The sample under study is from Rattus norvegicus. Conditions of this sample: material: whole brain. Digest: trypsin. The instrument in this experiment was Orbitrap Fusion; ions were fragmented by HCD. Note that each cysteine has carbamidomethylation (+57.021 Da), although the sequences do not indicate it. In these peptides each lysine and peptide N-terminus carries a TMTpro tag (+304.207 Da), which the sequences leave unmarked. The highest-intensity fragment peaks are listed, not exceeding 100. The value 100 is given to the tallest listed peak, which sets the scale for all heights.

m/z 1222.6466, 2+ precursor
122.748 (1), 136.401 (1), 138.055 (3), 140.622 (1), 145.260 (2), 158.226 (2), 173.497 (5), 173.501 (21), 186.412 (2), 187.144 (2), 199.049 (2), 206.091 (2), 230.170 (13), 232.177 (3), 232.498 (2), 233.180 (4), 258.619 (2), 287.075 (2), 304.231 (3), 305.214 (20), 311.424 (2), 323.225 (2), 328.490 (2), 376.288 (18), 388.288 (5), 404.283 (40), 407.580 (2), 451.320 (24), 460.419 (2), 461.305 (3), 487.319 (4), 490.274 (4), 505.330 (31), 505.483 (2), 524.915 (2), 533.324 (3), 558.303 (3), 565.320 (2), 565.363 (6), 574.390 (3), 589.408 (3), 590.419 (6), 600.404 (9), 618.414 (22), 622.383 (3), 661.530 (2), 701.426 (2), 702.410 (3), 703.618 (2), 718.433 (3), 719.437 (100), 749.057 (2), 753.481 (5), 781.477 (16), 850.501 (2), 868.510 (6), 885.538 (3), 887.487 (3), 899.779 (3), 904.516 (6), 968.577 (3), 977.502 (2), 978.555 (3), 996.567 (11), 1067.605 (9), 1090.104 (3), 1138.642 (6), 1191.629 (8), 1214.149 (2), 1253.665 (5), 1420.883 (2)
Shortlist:
- VTIYSQAADGTEGQPGNK	confident, 99%
PTMs: only the fixed ones
Monoisotopic mass: 2443.2840 Da
Explained intensity: 73%
Bond coverage: 14 of 17
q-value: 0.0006
Fragment ions: tag ion 305.214, a1 376.288, b1 404.283, y1 451.320, b2-18 487.319, b2 505.330, y2 565.363, a3 590.419, b3-18 600.404, b3 618.414, y3 622.383, y4-18 701.426, y4-17 702.410, y4 719.437, a4 753.481, b4 781.477, b5-18 850.501, b5 868.510, y6-17 887.487, y6 904.516, a6 968.577, b6-18 978.555, b6 996.567, b7 1067.605, b8 1138.642, y9 1191.629, b9 1253.665